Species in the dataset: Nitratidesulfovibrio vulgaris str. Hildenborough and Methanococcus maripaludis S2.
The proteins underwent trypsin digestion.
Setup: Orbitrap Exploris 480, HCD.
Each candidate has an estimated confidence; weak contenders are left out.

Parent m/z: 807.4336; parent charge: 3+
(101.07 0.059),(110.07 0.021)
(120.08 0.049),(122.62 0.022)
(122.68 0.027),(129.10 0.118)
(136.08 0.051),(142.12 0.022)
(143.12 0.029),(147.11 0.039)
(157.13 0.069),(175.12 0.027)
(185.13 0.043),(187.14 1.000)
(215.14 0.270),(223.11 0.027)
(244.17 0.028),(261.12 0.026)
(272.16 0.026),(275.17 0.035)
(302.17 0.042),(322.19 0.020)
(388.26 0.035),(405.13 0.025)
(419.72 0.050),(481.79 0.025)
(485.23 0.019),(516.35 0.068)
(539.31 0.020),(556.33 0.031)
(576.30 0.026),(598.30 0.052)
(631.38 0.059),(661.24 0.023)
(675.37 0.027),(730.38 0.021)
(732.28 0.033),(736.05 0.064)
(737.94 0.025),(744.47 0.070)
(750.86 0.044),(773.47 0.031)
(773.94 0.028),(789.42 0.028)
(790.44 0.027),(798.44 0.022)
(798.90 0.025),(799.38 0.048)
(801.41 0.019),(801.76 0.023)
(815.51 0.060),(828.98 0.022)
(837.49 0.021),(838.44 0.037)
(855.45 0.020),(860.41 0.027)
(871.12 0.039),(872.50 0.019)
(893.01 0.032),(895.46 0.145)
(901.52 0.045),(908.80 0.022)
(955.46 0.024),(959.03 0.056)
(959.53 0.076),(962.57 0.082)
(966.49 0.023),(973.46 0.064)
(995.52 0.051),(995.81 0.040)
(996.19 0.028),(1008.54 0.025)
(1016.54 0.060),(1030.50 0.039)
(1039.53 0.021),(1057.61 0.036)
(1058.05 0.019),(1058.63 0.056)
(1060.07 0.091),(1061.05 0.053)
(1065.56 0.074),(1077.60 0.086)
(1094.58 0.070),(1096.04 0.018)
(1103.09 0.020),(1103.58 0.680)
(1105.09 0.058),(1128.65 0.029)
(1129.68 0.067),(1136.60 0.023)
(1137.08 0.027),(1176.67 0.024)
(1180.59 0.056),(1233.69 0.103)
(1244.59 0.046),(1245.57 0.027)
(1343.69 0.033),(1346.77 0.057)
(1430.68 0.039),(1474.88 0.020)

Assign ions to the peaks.
y1 = 147.11, y3 = 275.17, y4 = 388.26, y5 = 516.35, y6 = 631.38, y7 = 744.47, y8 = 815.51, y9 = 962.57, y9++ = 481.79, y10 = 1077.60, y10++ = 539.31, y11 = 1176.67, y12 = 1233.69, y13 = 1346.77, y14 = 1474.88, y14++ = 737.94, y15++ = 773.47, y16++ = 837.49, y17++ = 901.52, y18++ = 959.03, y19++ = 1016.54, y20++ = 1060.07, y21++ = 1103.58, y21+++ = 736.05, b2 = 215.14, b3 = 302.17, b13 = 1343.69, b17++ = 895.46, y1-H2O = 129.10, y16-NH3++ = 828.98, y17-NH3++ = 893.01, y21-H2O++ = 1094.58, a2 = 187.14, precursor-NH3+++ = 801.76, internal AI-CO = 157.13, internal AI = 185.13, internal SSDD = 405.13, imm(Q) = 101.07, imm(F) = 120.08, y18++ isotope = 959.53

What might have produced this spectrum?
1. TISSDDQQAKLGVDFAIDKLGAK (confidence 99%)